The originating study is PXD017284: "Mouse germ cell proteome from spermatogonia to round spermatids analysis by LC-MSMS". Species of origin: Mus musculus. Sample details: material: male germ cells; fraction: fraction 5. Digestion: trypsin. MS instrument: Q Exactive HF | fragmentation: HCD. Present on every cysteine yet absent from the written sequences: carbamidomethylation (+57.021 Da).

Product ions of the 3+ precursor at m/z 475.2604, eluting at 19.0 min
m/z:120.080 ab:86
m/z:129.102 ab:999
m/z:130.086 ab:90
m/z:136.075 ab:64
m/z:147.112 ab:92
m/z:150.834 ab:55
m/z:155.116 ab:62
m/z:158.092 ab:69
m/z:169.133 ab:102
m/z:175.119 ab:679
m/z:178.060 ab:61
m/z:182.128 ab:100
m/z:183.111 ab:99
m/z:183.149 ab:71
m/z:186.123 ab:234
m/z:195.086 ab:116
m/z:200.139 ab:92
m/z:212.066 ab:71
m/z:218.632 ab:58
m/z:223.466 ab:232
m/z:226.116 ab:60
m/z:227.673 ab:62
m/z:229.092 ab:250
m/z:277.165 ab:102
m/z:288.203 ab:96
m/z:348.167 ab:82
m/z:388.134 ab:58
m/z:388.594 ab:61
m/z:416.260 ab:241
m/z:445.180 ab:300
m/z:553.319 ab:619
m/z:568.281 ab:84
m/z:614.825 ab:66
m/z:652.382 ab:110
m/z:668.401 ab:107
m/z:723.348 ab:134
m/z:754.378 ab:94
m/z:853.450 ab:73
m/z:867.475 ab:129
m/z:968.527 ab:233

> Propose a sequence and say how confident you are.
* KNNVTSQVHQLR (0.99)

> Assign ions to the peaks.
158.092 y1-NH3
175.119 y1
226.116 b2-NH3
277.165 y4^2
288.203 y2
416.260 y3
553.319 y4
652.382 y5
754.378 b7-H2O
853.450 b8-H2O
867.475 y7
968.527 y8